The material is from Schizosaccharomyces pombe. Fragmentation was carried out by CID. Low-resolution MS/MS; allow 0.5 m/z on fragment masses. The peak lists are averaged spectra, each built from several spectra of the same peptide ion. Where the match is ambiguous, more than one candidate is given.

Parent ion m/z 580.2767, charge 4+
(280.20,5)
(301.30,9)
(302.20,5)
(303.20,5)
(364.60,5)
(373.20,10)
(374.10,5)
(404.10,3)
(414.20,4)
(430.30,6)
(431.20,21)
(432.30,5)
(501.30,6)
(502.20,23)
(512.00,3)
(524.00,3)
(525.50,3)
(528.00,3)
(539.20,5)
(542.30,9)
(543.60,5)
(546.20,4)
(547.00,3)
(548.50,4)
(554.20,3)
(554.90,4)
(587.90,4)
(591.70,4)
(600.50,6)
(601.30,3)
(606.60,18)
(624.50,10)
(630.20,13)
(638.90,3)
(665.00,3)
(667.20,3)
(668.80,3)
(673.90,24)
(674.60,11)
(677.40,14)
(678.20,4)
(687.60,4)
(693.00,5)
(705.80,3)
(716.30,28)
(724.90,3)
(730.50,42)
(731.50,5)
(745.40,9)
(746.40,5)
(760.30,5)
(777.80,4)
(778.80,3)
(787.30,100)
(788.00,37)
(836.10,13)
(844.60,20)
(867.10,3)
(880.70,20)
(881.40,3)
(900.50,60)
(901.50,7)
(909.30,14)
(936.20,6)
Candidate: SHYNANIFHDFINWGAQQR (99%)
Formula: C105H144N32O29
Calculated monoisotopic mass: 2317.0777 Da
Bonds covered: 5 of 18
Species: Schizosaccharomyces pombe
Identified fragments:
b13²⁺: 787.30
b12²⁺: 730.50
b11²⁺: 673.90
y4 or b4: 502.20
y3: 431.20
b14²⁺: 880.70
y15³⁺ or b15³⁺: 606.60
y15²⁺ or b15²⁺: 909.30
y11-H2O²⁺: 677.40
b16³⁺: 630.20
y6²⁺: 373.20
y6: 745.40
y5-NH3: 542.30
y6 M+1: 746.40
y3 M+1: 432.30